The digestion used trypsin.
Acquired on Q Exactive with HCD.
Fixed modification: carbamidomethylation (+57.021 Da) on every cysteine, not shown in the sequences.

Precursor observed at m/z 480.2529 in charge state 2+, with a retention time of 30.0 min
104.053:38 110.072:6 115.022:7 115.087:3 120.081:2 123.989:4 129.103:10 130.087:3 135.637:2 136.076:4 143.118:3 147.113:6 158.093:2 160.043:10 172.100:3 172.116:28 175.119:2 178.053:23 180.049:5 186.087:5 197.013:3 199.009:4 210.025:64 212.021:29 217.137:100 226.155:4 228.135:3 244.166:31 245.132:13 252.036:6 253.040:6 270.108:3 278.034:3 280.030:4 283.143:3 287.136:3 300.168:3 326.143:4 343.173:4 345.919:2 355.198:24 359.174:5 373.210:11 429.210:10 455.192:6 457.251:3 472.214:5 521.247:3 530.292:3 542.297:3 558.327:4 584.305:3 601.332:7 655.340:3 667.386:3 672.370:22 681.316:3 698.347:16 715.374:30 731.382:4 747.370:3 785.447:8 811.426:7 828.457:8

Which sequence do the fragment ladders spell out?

Precursor m/z 480.2529, charge 2+, neutral mass 958.491 Da.

y ladder (C-terminus first), start = water + proton (19.018):
y1 147.113: +128.095 = K
y2 244.166: +97.053 = P
y3 373.210: +129.044 = E
y4 530.292: +157.082 = R(+0.98)
y5 601.332: +71.040 = A
y6 715.374: +114.042 = N
y7 828.457: +113.083 = L/I
Taking the last y ion from MH+ leaves 131.04 = M

b ladder (N-terminus first), start = proton (1.007):
b2 245.132: +244.125 = possibly F + P, or L/I + M
b3 359.174: +114.042 = N

Result: MLNAR[+0.9840]EPK, 958.491 Da (calculated). Note that the steps do not separate L from I.

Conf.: 90%
Peak assignments:
- M immonium, 104.053
- y1-H2O, 129.103
- y1-NH3, 130.087
- y1, 147.113
- int NA-CO, 158.093
- int NA, 186.087
- a2, 217.137
- y2-H2O, 226.155
- int LN, 228.135
- y2, 244.166
- b2, 245.132
- int R[+0.9840]E, 287.136
- int NAR[+0.9840], 343.173
- y3-H2O, 355.198
- b3, 359.174
- y3, 373.210
- int NAR[+0.9840]E, 472.214
- y4, 530.292
- y5-NH3, 584.305
- y5, 601.332
- y6-NH3, 698.347
- y6, 715.374
- y7-NH3, 811.426
- y7, 828.457